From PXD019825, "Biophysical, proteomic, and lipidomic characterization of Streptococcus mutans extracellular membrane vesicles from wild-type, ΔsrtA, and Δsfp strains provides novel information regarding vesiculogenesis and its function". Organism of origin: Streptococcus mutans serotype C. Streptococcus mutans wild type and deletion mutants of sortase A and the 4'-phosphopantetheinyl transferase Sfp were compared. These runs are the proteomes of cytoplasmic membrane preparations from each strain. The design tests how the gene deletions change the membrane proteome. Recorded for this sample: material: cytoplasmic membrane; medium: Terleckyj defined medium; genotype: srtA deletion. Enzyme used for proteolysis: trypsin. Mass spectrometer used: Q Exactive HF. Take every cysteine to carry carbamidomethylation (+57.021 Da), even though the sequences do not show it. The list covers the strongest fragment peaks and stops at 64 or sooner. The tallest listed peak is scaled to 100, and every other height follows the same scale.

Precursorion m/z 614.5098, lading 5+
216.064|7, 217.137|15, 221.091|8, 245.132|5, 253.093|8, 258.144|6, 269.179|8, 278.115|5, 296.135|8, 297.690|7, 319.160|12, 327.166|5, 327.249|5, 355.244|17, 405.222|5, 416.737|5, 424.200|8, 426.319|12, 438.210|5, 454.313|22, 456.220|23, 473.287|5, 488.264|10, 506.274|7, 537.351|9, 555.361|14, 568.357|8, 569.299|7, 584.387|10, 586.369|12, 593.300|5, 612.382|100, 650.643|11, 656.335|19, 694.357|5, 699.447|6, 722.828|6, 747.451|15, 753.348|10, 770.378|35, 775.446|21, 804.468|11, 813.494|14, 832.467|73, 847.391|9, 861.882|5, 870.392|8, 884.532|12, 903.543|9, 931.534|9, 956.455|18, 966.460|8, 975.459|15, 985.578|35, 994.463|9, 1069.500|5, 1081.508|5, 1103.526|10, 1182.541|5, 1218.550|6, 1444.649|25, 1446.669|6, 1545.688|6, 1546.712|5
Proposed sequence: RVVVTGYGVTSPIGHTPEDFWNSLHDGK
Probability: 99%
Modifications: none
Calculated mass: 3067.5152 Da
Precursor error: -0.8 ppm
Protein match: 3-oxoacyl-[acyl-carrier-protein] synthase 2 (fabF, A0AAX1K2D4)
Position in protein: 5-32
Organism: Streptococcus mutans
Measured neutral mass: 3067.513 Da
What each peak is:
221.091 int. GY
253.093 int. HD
258.144 int. VTG
269.179 b5-H2O++
278.115 int. GYG
296.135 int. GHT
297.690 b6-H2O++
319.160 y3
327.249 a3
355.244 b3
405.222 int. PIGH
416.737 b8++
426.319 a4
438.210 y4-H2O
454.313 b4
456.220 y4
506.274 int. PIGHT
537.351 b5-H2O
555.361 b5
569.299 y5
584.387 a6
612.382 b6
650.643 y17+++
656.335 y6
722.828 y12++
747.451 a7
753.348 y7-NH3
770.378 y7
775.446 b7
804.468 a8
832.467 b8
861.882 y15-NH3++
870.392 y15++
903.543 a9
931.534 b9
956.455 y8
966.460 y17-H2O++
975.459 y17++
1069.500 y19++
1103.526 y9
1218.550 y10
1444.649 y12
1545.688 y13